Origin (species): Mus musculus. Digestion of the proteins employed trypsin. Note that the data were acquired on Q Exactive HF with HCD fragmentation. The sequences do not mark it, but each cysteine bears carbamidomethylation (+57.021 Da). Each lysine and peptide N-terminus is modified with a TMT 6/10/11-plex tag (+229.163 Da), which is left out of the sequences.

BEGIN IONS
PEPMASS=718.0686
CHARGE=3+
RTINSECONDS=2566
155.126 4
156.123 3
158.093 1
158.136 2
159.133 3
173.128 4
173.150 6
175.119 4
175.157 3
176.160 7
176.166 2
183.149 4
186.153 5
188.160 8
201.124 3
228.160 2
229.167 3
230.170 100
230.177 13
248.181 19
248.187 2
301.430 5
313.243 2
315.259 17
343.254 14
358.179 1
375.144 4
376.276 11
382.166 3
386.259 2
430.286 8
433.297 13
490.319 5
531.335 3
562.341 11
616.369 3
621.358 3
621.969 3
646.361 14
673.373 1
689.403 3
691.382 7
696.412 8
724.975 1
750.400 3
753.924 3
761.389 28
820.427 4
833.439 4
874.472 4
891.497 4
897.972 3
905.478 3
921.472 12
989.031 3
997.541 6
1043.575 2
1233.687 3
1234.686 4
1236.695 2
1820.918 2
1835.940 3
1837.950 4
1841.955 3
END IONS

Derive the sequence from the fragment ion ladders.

The precursor's neutral mass is 2151.184 Da, given m/z 718.0686 and charge 3+.

The y ladder begins at 19.018 (water plus a proton) and is read from the C-terminus:
y1 376.276: +357.258 = K(+229.16)
y2 433.297: +57.021 = G
y3 562.341: +129.044 = E
y4 691.382: +129.041 = E
y5 820.427: +129.045 = E
y6 921.472: +101.045 = T
From the last y ion to the whole peptide (MH+): 1230.72 = a gap (residues unknown)

b series from the N-terminal end, starting value H+ (1.007):
b1 343.254: +342.247 = L/I with the terminal +229.16
b2 430.286: +87.032 = S
b3 531.335: +101.049 = T
b4 646.361: +115.026 = D
b5 761.389: +115.028 = D
b6 874.472: +113.083 = L/I

b 874.472 plus y 921.472 differs from the neutral mass plus two protons by 357.25 = K(+229.16)

Matched to LSTDDLKTEEEGK, 2151.188 Da calc. The ladders do not distinguish L from I.

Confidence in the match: high
Peak assignments:
tag ion	230.170
a1+	315.259
b1+	343.254
y1+	376.276
b2+	430.286
y2+	433.297
b3+	531.335
y3+	562.341
b7++	616.369
b4+	646.361
y4-H2O+	673.373
y4+	691.382
y8++	696.412
y9++	753.924
b5+	761.389
y5+	820.427
b6+	874.472
y12++	905.478
y6+	921.472